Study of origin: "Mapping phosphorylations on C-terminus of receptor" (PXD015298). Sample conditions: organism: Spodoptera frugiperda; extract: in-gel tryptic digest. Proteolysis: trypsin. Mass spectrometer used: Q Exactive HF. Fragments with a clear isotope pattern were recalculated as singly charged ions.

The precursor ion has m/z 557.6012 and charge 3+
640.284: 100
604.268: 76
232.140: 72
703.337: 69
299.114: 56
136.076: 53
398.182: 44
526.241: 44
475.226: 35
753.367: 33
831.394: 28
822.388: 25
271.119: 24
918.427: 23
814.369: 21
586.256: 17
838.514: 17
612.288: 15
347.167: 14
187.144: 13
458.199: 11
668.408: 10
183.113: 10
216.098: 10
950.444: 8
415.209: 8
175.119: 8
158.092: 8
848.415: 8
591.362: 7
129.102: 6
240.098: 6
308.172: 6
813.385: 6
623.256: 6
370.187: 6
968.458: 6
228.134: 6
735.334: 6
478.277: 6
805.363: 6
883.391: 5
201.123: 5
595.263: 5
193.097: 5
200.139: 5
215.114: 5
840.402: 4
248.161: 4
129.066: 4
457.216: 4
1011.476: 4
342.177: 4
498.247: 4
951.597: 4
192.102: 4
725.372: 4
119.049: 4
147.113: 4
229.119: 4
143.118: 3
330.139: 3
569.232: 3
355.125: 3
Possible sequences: {"VQLSDEMFVFQDGR": 0.90}
Theoretical neutral mass: 1669.7770 Da | Explained intensity: 17% | Bonds covered: 5 of 13 | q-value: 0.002 | Observed mass: 1669.782 Da
Peak labels:
640.284: 100 unknown
604.268: 76 unknown
232.140: 72 y2
703.337: 69 unknown
299.114: 56 unknown
136.076: 53 unknown
398.182: 44 unknown
526.241: 44 unknown
475.226: 35 y4
753.367: 33 unknown
831.394: 28 unknown
822.388: 25 unknown
271.119: 24 unknown
918.427: 23 unknown
814.369: 21 unknown
586.256: 17 unknown
838.514: 17 unknown
612.288: 15 unknown
347.167: 14 y3
187.144: 13 unknown
458.199: 11 y4-NH3
668.408: 10 unknown
183.113: 10 unknown
216.098: 10 unknown
950.444: 8 unknown
415.209: 8 unknown
175.119: 8 y1
158.092: 8 y1-NH3
848.415: 8 unknown
591.362: 7 unknown
129.102: 6 unknown
240.098: 6 unknown
308.172: 6 unknown
813.385: 6 unknown
623.256: 6 unknown
370.187: 6 unknown
968.458: 6 unknown
228.134: 6 b2
735.334: 6 unknown
478.277: 6 unknown
805.363: 6 unknown
883.391: 5 unknown
201.123: 5 unknown
595.263: 5 unknown
193.097: 5 unknown
200.139: 5 a2
215.114: 5 y2-NH3
840.402: 4 unknown
248.161: 4 unknown
129.066: 4 unknown
457.216: 4 y4-H2O
1011.476: 4 unknown
342.177: 4 unknown
498.247: 4 unknown
951.597: 4 unknown
192.102: 4 unknown
725.372: 4 unknown
119.049: 4 unknown
147.113: 4 unknown
229.119: 4 unknown
143.118: 3 unknown
330.139: 3 y3-NH3
569.232: 3 unknown
355.125: 3 unknown